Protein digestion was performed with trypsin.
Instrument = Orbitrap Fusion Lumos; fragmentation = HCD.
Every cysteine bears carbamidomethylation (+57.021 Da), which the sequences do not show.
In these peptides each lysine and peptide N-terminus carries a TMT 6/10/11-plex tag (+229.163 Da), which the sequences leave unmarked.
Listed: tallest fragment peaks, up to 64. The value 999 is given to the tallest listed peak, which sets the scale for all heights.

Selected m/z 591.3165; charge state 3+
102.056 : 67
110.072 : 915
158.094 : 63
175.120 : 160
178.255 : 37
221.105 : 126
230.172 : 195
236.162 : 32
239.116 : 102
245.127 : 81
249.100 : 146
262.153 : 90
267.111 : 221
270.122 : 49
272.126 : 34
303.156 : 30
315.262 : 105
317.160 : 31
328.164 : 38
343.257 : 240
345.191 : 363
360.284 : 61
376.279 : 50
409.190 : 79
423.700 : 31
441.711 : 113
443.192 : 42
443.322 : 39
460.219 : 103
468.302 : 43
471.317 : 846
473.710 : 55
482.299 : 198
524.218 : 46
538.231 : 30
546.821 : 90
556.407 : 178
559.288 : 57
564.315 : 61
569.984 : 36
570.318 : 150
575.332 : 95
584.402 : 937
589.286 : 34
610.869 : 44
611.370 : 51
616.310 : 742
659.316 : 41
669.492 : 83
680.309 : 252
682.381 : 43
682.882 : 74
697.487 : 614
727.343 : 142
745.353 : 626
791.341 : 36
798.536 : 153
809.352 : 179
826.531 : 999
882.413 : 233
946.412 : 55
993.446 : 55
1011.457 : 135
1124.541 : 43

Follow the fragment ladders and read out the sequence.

Precursor (3+) at m/z 591.3165: neutral mass 1770.928 Da.

y ions, from the C-terminus, starting at water plus a proton (19.018):
y1 175.120: +156.102 = R
y2 262.153: +87.033 = S
y3 409.190: +147.037 = M(+15.99)
y4 524.218: +115.028 = D
y? 680.309: +156.091 = a gap that fits R, or G + V (order open)
y? 809.352: +129.043 = E
y? 946.412: +137.060 = H
Remaining mass between the last y ion and MH+: 825.52 = a gap, left open

The b ions, taken from the N-terminus, build up from a proton (1.007):
b1 343.257: +342.250 = L/I with the terminal +229.16
b2 471.317: +128.060 = Q
b3 584.402: +113.085 = L/I
b4 697.487: +113.085 = L/I
b5 826.531: +129.044 = E

Sequence with mass gaps: LQLLEHE[156.091 Da]DM(ox)SR. L stands for leucine or isoleucine, which have the same mass.

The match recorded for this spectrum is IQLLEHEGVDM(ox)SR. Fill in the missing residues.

156.091: GV, 156.090 by calculation
Whole peptide: calculated 1770.914 Da, measured 1770.928.

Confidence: 99%
Marked peaks:
102.06: E immonium
110.07: H immonium
158.09: y(1)-NH3
175.12: y(1)
230.17: cleaved tag
239.12: internal EH-CO
245.13: y(2)-NH3
249.10: internal EH-H2O
262.15: y(2)
267.11: internal EH
272.13: internal GVD
315.26: a(1)
343.26: b(1)
345.19: y(3)-CH4SO
409.19: y(3)
441.71: y(8)-CH4SO^2+
443.32: a(2)
460.22: y(4)-CH4SO
471.32: b(2)
473.71: y(8)^2+
482.30: b(6)^2+
524.22: y(4)
538.23: y(9)^2+
546.82: b(7)^2+
556.41: a(3)
559.29: y(5)-CH4SO
569.98: prec-CH4SO^3+
575.33: b(8)^2+
584.40: b(3)
616.31: y(6)-CH4SO
669.49: a(4)
680.31: y(6)
682.38: b(10)^2+
697.49: b(4)
745.35: y(7)-CH4SO
791.34: y(7)-H2O
798.54: a(5)
809.35: y(7)
826.53: b(5)
882.41: y(8)-CH4SO
946.41: y(8)
1011.46: y(9)-CH4SO
1124.54: y(10)-CH4SO